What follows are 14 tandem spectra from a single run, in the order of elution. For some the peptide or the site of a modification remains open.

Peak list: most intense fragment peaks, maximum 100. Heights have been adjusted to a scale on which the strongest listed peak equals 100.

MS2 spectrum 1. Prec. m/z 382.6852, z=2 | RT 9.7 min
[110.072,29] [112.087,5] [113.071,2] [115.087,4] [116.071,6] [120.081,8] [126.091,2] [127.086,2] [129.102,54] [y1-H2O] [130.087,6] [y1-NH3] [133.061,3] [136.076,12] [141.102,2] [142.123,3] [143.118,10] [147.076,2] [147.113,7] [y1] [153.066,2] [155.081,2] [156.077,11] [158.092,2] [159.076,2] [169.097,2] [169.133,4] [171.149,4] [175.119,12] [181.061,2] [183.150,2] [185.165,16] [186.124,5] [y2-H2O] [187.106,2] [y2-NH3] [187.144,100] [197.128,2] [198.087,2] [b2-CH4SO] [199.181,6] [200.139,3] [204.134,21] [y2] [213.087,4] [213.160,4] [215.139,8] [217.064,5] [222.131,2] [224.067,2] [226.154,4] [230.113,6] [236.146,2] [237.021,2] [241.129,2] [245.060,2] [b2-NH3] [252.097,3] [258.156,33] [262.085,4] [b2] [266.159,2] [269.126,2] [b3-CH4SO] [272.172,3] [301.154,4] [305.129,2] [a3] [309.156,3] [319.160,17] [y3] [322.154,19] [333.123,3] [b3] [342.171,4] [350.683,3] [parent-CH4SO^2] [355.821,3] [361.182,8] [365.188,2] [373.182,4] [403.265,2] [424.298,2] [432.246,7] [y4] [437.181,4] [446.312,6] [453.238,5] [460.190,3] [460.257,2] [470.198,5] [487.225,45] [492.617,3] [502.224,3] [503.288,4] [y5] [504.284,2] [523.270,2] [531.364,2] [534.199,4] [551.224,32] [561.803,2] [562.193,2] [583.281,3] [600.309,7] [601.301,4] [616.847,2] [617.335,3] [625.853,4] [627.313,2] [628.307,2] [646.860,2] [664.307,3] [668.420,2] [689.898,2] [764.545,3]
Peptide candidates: {"M(ox)NALN(deam)GK": "highly likely, 90%"}

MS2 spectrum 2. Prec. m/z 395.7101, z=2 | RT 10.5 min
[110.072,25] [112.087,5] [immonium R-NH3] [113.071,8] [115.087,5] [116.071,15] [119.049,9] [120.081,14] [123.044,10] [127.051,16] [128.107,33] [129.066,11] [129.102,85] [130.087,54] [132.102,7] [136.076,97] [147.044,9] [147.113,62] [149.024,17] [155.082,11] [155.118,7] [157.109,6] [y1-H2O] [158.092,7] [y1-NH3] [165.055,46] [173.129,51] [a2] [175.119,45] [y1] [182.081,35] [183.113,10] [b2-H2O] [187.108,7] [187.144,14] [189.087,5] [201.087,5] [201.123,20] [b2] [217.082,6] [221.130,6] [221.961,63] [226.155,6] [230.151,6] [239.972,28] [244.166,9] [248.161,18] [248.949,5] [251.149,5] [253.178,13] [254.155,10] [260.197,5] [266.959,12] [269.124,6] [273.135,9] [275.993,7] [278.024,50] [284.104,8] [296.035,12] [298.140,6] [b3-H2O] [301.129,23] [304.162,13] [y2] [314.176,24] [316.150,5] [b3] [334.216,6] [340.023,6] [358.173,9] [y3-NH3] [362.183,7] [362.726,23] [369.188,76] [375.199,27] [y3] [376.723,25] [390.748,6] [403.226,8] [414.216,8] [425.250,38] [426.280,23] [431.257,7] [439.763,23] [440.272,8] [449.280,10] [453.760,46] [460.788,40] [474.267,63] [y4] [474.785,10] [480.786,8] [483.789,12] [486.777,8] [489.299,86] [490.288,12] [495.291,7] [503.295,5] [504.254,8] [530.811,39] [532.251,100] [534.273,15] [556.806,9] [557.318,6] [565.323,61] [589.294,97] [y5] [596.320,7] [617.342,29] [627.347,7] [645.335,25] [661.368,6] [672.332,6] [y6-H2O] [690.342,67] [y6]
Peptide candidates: {"VTDVAER at M+1": "almost certain, 99%"}

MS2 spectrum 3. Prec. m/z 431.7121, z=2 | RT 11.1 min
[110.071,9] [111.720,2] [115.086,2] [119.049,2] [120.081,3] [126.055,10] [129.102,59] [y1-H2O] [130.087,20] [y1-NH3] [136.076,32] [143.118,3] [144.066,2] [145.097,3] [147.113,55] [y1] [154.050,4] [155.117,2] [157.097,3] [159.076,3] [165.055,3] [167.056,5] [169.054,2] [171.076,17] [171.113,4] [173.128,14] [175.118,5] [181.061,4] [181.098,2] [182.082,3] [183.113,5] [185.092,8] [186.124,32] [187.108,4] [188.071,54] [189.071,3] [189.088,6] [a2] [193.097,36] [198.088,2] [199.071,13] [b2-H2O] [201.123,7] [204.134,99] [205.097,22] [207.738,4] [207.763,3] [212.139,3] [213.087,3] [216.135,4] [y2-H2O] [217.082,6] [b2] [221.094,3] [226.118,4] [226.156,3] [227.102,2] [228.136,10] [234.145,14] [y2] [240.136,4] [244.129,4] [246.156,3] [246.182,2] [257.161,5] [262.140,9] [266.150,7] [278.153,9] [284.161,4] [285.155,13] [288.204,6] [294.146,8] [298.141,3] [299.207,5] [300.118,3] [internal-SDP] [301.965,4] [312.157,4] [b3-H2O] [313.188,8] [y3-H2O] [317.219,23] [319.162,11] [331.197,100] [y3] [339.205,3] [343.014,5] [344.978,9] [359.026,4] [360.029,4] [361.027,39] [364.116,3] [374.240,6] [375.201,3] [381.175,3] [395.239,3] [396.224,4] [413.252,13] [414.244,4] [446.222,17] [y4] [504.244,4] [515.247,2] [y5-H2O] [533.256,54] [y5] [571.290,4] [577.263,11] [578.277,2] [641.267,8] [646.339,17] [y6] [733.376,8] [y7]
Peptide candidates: {"ESLSDPSK": "almost certain, 99%"}
Specificity: one end was not made by the enzyme

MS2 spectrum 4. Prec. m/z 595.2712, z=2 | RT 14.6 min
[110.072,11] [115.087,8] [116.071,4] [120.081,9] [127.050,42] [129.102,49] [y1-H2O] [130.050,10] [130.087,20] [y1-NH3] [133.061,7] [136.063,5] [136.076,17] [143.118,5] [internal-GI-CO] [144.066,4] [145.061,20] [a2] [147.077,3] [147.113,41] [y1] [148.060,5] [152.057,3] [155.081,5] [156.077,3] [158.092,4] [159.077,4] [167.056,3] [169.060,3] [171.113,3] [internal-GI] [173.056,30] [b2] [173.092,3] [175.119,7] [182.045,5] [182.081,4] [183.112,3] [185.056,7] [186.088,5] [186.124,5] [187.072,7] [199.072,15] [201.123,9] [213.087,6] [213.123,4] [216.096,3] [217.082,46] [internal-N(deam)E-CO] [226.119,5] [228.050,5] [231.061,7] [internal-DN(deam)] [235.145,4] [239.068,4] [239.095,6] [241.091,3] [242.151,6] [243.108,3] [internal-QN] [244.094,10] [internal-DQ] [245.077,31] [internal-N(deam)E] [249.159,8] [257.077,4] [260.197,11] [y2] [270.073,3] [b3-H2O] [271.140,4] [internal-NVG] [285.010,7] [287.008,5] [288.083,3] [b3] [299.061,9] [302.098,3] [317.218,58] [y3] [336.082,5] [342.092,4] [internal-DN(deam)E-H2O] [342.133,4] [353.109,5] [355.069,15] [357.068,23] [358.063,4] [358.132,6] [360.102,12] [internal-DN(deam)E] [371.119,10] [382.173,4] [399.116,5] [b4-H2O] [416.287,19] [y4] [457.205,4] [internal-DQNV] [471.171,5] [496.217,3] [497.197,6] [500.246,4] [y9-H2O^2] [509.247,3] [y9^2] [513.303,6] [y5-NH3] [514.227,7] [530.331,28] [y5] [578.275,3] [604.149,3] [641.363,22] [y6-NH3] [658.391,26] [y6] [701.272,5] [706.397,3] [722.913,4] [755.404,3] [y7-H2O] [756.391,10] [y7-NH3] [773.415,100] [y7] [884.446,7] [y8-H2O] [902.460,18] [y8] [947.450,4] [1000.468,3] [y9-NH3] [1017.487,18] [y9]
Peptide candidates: {"GDN(deam)EDQNVGIK": "almost certain, 99%"}

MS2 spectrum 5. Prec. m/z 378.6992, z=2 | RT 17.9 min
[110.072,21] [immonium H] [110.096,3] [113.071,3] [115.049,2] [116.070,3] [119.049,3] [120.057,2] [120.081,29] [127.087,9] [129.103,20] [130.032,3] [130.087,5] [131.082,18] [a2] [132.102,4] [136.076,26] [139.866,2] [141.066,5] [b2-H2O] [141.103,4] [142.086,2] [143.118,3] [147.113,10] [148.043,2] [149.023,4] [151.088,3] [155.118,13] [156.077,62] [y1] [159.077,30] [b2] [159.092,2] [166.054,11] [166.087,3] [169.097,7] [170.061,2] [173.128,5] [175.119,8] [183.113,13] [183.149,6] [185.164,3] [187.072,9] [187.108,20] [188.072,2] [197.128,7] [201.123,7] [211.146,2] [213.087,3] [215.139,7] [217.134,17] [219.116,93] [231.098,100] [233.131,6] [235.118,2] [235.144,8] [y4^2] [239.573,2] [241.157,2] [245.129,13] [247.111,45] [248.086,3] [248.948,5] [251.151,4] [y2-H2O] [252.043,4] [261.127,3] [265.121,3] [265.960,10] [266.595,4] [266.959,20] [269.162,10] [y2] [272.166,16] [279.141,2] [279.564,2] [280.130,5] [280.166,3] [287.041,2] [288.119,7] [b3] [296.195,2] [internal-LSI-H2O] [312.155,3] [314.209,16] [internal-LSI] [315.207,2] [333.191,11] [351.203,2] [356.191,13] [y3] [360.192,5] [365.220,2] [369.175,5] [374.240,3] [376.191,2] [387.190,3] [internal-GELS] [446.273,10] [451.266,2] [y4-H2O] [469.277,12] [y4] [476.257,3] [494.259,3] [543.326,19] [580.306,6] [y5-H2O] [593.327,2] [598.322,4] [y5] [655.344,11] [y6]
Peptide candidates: {"TGELSIH": "almost certain, 99%"}
Specificity: one end was not made by the enzyme

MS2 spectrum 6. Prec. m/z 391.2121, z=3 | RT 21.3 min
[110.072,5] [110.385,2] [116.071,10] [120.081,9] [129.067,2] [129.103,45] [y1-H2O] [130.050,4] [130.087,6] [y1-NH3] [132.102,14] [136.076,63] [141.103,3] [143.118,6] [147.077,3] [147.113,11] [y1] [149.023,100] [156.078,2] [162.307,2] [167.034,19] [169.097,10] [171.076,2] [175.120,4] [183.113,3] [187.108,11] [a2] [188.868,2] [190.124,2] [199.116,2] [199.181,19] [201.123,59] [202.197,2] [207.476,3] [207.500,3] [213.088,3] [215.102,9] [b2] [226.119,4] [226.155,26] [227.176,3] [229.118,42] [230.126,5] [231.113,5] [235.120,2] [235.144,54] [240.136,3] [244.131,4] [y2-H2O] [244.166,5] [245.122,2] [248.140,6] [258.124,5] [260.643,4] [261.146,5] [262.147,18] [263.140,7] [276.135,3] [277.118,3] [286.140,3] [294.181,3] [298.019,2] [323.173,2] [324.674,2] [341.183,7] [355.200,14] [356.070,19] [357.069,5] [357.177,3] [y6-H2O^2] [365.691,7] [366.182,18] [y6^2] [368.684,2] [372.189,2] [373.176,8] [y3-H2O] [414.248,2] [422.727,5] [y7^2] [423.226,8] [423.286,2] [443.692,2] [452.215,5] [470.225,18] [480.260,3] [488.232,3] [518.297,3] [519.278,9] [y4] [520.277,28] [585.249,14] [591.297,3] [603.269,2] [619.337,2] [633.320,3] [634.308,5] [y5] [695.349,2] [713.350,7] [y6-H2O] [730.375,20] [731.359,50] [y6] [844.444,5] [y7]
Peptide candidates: {"VDIIPDKEN(deam)K": "almost certain, 98%"}

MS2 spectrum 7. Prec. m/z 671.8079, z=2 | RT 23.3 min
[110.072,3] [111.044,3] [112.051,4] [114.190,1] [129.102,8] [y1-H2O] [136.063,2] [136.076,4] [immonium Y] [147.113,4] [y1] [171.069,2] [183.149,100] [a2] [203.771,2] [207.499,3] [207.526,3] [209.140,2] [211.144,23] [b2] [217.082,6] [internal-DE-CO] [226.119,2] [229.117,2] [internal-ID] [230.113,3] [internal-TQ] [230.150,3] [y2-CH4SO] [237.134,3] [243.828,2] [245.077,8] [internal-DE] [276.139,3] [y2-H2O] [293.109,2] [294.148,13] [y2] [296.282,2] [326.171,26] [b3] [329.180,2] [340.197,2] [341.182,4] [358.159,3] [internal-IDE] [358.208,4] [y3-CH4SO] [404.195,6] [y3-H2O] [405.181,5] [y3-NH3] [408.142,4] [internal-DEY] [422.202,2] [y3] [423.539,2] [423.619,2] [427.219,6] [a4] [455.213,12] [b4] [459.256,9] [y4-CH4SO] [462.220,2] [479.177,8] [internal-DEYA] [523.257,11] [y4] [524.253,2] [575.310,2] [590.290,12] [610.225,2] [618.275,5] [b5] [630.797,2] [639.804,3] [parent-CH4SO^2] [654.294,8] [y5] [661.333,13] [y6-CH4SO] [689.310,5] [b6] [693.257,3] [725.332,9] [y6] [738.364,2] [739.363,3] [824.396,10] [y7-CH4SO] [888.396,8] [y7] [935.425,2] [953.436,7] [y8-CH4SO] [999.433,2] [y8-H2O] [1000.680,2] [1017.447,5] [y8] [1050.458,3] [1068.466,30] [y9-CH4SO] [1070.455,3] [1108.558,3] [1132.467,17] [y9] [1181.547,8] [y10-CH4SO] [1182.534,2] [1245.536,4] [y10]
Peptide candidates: {"PIDEYAMTQM(ox)K": "almost certain, 99%"}
Specificity: one end was not made by the enzyme

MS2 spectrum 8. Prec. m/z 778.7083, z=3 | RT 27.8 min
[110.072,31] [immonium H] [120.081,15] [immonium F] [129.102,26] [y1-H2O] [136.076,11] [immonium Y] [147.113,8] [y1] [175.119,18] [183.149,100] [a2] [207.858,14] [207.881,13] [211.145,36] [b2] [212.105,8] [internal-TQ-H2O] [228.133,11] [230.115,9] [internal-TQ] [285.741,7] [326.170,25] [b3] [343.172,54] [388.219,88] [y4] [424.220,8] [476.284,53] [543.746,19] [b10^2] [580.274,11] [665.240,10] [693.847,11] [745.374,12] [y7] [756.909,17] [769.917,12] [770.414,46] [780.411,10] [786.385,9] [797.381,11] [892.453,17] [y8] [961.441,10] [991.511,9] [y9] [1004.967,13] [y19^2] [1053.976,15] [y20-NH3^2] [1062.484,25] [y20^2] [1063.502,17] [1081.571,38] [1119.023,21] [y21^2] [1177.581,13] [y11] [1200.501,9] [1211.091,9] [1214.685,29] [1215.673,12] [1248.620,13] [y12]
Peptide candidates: {"PLDSSTGQYHAGEVFTQQPGSK": "almost certain, 99%"}

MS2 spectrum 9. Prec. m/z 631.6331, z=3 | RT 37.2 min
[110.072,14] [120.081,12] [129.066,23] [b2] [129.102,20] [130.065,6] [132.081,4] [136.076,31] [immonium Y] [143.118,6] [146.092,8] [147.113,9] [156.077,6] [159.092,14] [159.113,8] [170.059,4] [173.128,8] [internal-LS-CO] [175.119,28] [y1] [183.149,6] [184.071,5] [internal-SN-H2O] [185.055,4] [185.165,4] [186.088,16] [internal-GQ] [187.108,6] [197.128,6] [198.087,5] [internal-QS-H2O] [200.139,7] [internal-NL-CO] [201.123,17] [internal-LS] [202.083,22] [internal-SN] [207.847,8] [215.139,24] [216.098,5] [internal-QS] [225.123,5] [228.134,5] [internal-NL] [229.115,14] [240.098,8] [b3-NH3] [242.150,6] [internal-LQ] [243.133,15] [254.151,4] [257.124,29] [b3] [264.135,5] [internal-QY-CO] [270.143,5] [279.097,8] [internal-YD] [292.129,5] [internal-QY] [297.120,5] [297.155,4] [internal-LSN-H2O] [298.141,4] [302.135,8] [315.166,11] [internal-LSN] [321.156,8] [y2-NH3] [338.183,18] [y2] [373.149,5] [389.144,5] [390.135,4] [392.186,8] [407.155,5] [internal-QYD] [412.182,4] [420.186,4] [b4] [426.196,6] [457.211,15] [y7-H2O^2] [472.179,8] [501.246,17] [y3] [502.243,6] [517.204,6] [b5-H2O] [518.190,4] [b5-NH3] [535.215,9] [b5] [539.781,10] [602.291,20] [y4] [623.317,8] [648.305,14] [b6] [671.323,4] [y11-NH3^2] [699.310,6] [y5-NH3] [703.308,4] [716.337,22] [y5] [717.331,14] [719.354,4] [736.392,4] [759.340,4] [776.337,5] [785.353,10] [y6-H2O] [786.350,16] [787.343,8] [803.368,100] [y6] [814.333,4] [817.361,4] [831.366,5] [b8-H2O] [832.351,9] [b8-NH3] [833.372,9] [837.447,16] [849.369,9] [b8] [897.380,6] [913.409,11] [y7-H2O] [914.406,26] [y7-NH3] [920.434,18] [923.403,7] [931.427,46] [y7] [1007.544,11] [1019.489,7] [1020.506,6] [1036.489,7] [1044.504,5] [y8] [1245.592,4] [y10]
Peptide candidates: {"AGQYDLSNLQSNTYYR": "almost certain, 99%"}

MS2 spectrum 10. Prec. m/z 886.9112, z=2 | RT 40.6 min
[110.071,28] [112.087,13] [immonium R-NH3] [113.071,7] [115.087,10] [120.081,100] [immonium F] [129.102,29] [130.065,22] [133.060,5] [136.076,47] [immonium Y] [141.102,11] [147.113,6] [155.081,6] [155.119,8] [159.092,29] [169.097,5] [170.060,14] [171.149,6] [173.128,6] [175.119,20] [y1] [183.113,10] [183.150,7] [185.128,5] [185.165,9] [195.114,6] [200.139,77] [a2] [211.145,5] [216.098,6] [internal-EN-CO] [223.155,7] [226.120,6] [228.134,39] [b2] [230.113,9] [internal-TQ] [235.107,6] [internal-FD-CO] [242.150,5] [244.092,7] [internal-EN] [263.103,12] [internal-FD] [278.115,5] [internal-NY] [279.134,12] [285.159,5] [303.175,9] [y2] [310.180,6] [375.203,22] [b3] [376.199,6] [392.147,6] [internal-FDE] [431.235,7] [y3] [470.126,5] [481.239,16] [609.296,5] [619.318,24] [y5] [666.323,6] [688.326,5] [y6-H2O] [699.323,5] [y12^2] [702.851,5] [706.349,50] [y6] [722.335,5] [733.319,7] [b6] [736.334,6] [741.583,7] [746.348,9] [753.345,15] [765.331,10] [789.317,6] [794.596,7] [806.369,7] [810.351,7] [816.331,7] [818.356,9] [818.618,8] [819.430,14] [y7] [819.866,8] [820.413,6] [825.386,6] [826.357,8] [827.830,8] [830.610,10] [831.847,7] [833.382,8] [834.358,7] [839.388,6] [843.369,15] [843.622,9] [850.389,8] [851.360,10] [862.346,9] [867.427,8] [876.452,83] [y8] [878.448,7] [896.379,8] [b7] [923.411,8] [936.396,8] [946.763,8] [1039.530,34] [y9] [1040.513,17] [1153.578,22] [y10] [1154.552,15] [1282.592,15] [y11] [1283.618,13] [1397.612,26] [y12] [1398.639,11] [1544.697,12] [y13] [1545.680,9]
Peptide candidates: {"NLFDENYGLSSTQQR at M+1": "highly likely, 90%"}

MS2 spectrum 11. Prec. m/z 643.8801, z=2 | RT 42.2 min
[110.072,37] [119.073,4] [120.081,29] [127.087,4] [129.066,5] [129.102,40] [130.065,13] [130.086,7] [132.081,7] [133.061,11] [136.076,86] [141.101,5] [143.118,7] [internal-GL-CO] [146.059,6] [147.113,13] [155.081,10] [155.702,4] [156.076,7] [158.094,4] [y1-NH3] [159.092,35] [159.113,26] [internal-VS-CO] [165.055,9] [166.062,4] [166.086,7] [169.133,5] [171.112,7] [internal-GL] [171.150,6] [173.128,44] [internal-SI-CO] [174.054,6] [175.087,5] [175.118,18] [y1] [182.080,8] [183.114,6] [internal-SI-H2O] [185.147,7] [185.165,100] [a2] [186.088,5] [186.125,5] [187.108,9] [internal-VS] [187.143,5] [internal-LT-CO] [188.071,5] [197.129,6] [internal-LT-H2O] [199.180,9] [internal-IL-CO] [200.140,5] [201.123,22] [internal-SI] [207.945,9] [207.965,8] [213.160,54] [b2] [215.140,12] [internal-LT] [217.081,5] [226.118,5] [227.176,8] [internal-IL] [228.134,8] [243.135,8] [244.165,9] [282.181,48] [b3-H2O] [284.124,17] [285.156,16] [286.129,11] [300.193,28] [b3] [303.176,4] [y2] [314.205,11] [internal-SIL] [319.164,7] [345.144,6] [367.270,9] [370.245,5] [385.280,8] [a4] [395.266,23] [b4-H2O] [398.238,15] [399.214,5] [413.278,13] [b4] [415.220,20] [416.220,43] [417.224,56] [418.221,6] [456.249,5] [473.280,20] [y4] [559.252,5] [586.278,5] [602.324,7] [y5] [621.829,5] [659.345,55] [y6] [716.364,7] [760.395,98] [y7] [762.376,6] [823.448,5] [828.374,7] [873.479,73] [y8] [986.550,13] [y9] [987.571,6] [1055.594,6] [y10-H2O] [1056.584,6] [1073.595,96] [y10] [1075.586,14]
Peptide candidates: {"IVSILTGEGLQR at M+1": "almost certain, 99%"}

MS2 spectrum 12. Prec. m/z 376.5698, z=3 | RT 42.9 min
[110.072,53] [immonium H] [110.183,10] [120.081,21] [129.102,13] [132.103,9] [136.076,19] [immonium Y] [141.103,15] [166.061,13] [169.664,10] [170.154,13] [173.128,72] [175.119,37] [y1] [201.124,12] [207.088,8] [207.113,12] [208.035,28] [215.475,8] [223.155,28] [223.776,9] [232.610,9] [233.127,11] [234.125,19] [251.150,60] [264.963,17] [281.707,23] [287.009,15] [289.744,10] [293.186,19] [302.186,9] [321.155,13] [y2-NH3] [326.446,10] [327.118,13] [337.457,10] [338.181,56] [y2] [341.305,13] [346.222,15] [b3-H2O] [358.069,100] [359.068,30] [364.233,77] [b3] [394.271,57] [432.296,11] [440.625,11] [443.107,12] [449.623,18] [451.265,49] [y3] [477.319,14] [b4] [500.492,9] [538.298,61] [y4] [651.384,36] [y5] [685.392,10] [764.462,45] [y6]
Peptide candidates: {"LLHILSLYR": "almost certain, 98%"}
Specificity: one end was not made by the enzyme

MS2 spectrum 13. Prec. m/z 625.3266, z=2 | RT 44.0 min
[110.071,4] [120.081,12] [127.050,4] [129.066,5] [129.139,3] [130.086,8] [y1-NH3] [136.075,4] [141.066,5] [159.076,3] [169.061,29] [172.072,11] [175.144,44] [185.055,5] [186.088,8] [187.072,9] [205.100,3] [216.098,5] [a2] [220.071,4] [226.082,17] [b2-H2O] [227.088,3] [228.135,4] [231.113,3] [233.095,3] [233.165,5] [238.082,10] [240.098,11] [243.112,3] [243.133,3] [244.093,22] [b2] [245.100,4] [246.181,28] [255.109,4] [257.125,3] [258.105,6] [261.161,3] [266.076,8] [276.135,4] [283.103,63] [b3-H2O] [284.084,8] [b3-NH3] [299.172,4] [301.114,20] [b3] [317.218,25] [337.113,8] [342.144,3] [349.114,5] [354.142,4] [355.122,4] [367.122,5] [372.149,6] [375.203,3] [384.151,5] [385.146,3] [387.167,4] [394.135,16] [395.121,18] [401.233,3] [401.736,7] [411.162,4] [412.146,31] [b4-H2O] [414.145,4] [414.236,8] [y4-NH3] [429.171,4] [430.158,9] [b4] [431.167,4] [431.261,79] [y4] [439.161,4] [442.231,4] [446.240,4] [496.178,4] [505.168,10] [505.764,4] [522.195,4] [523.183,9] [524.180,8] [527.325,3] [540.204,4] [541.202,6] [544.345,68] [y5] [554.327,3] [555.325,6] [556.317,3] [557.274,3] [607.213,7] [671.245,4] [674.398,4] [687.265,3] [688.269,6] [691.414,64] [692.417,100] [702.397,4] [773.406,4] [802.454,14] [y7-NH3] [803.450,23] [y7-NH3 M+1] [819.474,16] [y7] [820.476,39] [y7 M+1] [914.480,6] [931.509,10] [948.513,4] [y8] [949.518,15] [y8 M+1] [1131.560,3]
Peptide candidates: {"NEGEKM(ox)IIGNK at M+1": "more likely than not, 80%", "ENGEKM(ox)IIGNK at M+1": "less likely, 10%"}
The peaks leave doubt about the order of one residue pair.

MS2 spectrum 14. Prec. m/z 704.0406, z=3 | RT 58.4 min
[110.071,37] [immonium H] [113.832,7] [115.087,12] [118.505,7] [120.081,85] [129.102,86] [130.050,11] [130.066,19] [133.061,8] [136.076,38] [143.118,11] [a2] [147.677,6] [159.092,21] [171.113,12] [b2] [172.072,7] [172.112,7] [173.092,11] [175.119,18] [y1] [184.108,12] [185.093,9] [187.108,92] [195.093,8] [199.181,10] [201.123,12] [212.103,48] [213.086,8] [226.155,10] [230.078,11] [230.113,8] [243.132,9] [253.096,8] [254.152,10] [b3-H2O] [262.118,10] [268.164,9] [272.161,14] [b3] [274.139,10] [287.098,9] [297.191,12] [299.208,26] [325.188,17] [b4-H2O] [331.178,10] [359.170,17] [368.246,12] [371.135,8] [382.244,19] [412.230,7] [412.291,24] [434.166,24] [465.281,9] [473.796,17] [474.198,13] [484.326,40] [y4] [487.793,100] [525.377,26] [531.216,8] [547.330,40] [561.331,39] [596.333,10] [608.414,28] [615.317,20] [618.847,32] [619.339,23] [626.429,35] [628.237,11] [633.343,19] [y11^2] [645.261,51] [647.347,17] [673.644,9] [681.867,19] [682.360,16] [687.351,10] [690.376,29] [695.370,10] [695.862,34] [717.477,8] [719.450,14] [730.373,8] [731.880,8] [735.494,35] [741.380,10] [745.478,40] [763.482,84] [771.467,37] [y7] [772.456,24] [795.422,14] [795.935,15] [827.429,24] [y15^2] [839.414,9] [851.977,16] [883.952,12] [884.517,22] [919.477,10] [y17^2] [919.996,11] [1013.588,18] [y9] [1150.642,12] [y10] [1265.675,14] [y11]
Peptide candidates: {"LGTALAM(ox)AVDHEIGMVPLVR at M+1": "highly likely, 90%"}

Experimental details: For digestion, trypsin was used. Spectra from Q Exactive, fragmentation method HCD.